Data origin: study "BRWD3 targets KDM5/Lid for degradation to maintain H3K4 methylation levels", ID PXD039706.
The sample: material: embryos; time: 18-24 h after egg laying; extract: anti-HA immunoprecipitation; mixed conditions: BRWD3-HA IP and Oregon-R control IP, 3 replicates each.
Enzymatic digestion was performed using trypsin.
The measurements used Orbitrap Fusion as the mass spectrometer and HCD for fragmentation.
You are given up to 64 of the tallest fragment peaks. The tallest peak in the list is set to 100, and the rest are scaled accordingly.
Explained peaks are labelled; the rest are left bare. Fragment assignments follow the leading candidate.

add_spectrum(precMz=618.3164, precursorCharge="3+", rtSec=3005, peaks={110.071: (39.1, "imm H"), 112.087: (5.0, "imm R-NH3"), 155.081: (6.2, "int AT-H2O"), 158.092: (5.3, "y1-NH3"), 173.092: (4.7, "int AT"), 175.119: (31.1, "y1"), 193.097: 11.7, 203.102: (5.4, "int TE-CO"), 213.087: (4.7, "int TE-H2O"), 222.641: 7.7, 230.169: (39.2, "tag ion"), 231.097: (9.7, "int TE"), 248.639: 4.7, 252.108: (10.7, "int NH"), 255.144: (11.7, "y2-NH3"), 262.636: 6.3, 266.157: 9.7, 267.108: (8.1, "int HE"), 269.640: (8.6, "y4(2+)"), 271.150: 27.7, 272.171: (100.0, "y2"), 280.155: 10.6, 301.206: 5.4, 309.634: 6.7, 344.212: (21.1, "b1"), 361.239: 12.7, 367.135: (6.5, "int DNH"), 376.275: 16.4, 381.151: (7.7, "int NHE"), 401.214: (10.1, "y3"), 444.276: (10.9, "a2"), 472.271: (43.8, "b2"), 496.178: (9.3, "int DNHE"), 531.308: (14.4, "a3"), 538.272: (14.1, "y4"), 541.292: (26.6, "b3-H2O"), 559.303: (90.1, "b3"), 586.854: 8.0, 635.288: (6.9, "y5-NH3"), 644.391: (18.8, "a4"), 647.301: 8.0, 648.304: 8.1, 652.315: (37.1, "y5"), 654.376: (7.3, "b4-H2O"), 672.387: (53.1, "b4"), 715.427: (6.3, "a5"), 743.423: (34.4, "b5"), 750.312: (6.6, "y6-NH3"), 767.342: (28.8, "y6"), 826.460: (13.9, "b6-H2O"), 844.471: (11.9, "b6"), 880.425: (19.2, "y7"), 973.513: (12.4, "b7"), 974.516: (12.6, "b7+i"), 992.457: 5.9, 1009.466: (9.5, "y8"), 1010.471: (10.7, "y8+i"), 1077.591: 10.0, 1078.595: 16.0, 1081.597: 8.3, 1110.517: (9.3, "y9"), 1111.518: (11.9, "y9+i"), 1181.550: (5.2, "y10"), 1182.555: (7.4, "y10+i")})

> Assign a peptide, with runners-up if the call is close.
[TMT6plex]-NQSLATEIDNHEPR (prob. 99%)

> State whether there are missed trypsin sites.
No, none.

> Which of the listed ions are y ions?
y1, y2, y3, y4, y5, y6, y7, y8, y9 and y10.

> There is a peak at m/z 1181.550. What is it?
The ion observed at m/z 1181.550 is y10. It represents the last 10 residues (ATEIDNHEPR), charge 1+.